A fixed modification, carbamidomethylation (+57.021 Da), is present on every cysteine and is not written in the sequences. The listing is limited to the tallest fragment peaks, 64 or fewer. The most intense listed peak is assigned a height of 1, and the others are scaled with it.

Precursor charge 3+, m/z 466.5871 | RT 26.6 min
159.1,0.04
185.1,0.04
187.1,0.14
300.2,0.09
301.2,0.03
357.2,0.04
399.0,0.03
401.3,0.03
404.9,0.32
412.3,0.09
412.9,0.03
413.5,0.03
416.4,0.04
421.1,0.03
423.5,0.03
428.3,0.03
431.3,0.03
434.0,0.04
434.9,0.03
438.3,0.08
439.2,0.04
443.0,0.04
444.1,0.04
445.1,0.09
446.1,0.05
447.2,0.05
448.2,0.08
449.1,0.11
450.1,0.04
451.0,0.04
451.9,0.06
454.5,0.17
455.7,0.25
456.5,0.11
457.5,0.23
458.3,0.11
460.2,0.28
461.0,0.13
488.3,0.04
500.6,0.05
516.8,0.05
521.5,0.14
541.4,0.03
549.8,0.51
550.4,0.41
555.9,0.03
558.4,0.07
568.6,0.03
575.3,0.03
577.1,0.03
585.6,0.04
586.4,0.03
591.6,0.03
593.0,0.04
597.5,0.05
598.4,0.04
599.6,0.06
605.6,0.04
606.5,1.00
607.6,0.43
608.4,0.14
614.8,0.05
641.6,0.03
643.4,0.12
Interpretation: GELGMSPPGSKIPK (highly likely)
Modified residues: none
Chemical formula: C61H104N16O19S
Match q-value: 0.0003
Order not shown by the fragments: G1-E2, G4-M5, P7-S10, K11-K14
Fragment ions: 187.1 b2; 300.2 b3; 404.9 y12^3 or b9-H2O^2; 412.3 y8^2; 455.7 y9^2; 457.5 b10^2; 460.2 a5; 488.3 b5; 521.5 y10^2 or b11^2; 549.8 y11^2; 575.3 b6; 606.5 y12^2

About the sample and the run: Which instrument and fragmentation? Orbitrap Fusion ETD and CID. Fragment masses are of low resolution, good to about 0.5 m/z. Source: synthetic peptides.